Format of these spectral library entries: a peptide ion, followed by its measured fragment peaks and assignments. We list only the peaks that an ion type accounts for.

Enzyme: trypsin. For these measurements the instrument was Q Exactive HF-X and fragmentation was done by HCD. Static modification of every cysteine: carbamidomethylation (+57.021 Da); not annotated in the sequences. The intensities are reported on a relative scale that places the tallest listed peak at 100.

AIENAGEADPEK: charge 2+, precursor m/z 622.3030
1. 102.0569;4 [imm(E)]
2. 129.1041;100 [y1-H2O]
3. 130.0883;6 [y1-NH3]
4. 147.1147;17 [y1]
5. 157.1358;66 [a2]
6. 185.1310;29 [b2]
7. 297.1256;5 [internal-ENA-H2O]
8. 314.1783;4 [b3]
9. 315.1363;3 [internal-ENA]
10. 373.2136;43 [y3]
11. 499.2579;4 [b5]
12. 559.2813;12 [y5]
13. 688.3223;3 [y6]
14. 745.3477;31 [y7]
15. 816.3880;13 [y8]
16. 930.4313;19 [y9]
17. 1041.4728;5 [y10-H2O]
18. 1042.4530;6 [y10-NH3]
19. 1059.4731;24 [y10]
P(correct): 99%